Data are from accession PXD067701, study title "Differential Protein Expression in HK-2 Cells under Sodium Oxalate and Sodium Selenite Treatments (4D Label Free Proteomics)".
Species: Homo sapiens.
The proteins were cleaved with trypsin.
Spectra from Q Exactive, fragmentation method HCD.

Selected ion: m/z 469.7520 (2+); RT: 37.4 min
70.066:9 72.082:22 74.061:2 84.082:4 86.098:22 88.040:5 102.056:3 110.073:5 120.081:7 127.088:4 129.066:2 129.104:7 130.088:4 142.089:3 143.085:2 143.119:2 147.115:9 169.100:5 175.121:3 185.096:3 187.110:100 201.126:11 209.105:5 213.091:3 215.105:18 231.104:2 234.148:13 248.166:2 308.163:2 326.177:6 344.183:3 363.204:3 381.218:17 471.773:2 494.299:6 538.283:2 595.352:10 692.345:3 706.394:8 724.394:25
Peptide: DVETIFSK, confident
Formula: C42H67N9O15
Theoretical neutral mass: 937.4757 Da
Error: +14.7 ppm
Explained intensity: 81%
Bonds covered: 6 of 7
Cleavage: one end was not made by the enzyme
Order not shown by the fragments: D1-V2
Fragment annotation: {"immonium V": 72.08, "immonium T": 74.06, "immonium K-NH3": 84.08, "immonium L/I": 86.10, "a1": 88.04, "immonium E": 102.06, "immonium F": 120.08, "y1-H2O": 129.10, "y1-NH3": 130.09, "y1": 147.12, "a2": 187.11, "b2": 215.11, "y2": 234.15, "int(ETI-H2O)": 326.18, "int(ETI)": 344.18, "y3-H2O": 363.20, "y3": 381.22, "y4": 494.30, "y5": 595.35, "y6-H2O": 706.39, "y6": 724.39}